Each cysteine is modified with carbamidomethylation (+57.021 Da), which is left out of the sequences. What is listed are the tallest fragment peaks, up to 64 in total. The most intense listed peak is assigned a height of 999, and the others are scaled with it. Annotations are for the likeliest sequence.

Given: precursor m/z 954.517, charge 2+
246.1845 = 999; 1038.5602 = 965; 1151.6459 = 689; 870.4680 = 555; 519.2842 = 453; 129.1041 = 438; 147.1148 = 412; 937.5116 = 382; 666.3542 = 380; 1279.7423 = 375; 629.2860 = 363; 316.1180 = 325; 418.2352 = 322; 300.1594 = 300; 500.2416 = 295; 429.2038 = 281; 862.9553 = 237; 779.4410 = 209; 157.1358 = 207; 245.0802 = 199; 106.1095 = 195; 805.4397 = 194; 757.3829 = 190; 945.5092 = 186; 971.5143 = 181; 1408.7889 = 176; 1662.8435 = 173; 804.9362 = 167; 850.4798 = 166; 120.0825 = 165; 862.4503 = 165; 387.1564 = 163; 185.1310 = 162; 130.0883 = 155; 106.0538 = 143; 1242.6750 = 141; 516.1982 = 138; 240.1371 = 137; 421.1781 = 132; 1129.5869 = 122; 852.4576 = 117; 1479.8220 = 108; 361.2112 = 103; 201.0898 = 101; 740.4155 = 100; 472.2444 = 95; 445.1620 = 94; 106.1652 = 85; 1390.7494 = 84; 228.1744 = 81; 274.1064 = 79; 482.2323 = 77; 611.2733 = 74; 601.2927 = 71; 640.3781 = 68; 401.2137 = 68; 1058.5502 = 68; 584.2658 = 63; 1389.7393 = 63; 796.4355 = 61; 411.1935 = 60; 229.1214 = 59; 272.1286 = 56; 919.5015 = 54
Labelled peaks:
147.1148 → y1+
246.1845 → y2+
361.2112 → y3+
418.2352 → y4+
519.2842 → y5+
666.3542 → y6+
779.4410 → y7+
850.4798 → y8+
937.5116 → y9+
1038.5602 → y10+
1151.6459 → y11+
1279.7423 → y12+
640.3781 → y12++
1408.7889 → y13+
1479.8220 → y14+
740.4155 → y14++
804.9362 → y15++
862.4503 → y16++
185.1310 → b2+
300.1594 → b3+
429.2038 → b4+
500.2416 → b5+
629.2860 → b6+
757.3829 → b7+
870.4680 → b8+
971.5143 → b9+
1058.5502 → b10+
1129.5869 → b11+
1242.6750 → b12+
1389.7393 → b13+
1662.8435 → b16+
129.1041 → y1-H2O+
130.0883 → y1-NH3+
228.1744 → y2-H2O+
919.5015 → y9-H2O+
411.1935 → b4-H2O+
482.2323 → b5-H2O+
611.2733 → b6-H2O+
852.4576 → b8-H2O+
157.1358 → a2+
472.2444 → a5+
601.2927 → a6+
945.5092 → precursor-H2O++
201.0898 → internal EA
229.1214 → internal LD
245.0802 → internal DE
272.1286 → internal GDV
274.1064 → internal TGD
316.1180 → internal DEA
421.1781 → internal FTGD
445.1620 → internal DEAE
120.0825 → immonium F
805.4397 → y15++ iso1
862.9553 → y16++ iso1
1390.7494 → b13+ iso1
Best match: ALDEAEKITSALFTGDVK
Confidence in the match: 0.99
Mods: none
Calculated mass: 1906.9888 Da
Intensity explained: 92%
Cleavages seen: 16 of 17
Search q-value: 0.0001
Taxon: Carnobacterium maltaromaticum
Precursor neutral mass: 1907.019 Da
Residues the ladder does not order: A1-L2

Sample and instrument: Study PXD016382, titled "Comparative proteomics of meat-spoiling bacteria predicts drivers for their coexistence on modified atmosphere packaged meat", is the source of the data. Experimental condition: material: bacterial cells; medium: meat simulation medium; time: exponential growth phase. The proteins had been digested by trypsin. Instrument and fragmentation method: Q Exactive HF-X, HCD.